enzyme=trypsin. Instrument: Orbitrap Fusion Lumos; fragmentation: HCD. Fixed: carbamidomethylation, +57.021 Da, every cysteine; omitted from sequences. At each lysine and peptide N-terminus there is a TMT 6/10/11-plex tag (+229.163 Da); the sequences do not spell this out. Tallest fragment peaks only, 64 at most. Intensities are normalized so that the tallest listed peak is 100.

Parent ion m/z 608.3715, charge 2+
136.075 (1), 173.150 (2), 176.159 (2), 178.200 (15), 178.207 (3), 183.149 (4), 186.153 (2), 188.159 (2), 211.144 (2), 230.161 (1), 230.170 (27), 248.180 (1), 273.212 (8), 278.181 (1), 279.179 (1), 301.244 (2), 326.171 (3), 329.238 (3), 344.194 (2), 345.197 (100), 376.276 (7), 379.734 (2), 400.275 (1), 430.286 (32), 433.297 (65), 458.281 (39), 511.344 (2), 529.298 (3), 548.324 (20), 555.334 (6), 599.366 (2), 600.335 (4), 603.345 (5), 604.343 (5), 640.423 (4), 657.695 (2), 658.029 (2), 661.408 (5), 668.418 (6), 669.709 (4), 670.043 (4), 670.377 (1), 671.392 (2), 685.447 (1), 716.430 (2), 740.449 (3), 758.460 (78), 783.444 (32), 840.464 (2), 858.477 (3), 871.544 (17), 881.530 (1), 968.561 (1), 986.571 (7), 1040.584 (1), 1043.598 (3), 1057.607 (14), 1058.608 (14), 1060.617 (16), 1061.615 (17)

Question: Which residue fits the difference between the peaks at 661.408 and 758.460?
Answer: Delta = 97.052; match: proline (P) (residue mass 97.053).

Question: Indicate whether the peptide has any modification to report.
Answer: No, none.

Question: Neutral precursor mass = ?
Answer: The expression (m/z − 1.00728) × 2 evaluates to 1214.728 Da.

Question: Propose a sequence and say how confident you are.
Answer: DIPIDGK
Posterior probability: 99%

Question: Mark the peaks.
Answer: 183.149 = internal IP-CO, 211.144 = internal IP, 230.170 = tag ion, 326.171 = internal PID, 345.197 = b1, 376.276 = y1, 379.734 = y5^2, 430.286 = a2, 433.297 = y2, 458.281 = b2, 548.324 = y3, 555.334 = b3, 599.366 = precursor-H2O^2, 640.423 = a4, 661.408 = y4, 668.418 = b4, 740.449 = y5-H2O, 758.460 = y5, 783.444 = b5, 840.464 = b6, 871.544 = y6

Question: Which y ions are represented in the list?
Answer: y1, y2, y3, y4, y5 and y6.

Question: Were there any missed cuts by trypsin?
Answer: Count: 0.